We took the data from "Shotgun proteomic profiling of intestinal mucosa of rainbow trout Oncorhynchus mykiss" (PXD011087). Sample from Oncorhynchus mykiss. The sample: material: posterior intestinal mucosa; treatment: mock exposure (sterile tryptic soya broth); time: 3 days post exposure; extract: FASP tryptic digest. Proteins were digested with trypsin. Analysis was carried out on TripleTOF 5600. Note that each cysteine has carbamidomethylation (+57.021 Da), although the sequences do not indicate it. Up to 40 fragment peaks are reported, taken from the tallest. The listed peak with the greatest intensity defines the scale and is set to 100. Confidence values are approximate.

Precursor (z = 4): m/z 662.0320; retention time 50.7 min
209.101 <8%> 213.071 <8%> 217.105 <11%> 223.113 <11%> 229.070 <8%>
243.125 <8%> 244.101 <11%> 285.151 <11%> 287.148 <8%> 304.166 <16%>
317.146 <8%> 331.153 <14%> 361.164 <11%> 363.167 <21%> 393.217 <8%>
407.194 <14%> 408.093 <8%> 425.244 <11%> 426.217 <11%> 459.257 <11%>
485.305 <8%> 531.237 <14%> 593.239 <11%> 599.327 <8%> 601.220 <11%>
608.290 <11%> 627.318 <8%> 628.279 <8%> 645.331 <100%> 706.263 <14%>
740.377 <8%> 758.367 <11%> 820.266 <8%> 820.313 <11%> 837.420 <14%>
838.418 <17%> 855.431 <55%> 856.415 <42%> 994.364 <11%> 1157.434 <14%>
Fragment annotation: 426.217 [y4] | 758.367 [y7] | 855.431 [y8] | 608.290 [y11 2+] | 628.279 [y17 3+] | 209.101 [b2] | 706.263 [b6] | 820.313 [b8] | 994.364 [b10] | 1157.434 [b11] | 601.220 [b5-H2O]
Suggested sequence: AHCSYSGGSSYICSCLPGFQGHGR
ID confidence: 0.90
Modified residues: only the fixed ones
Molecular formula: C110H161N35O36S3
Monoisotopic mass: 2644.1006 Da
Error: -0.6 ppm
Cleavages seen: 10 of 23
Protein match: Nidogen 1 (nid1a, A0A8C7NN62)
Species: Oncorhynchus mykiss
Stretches of unproven order: A1-H2, C3-S6, I12-C13, S14-L16, G18-Q20, G21-R24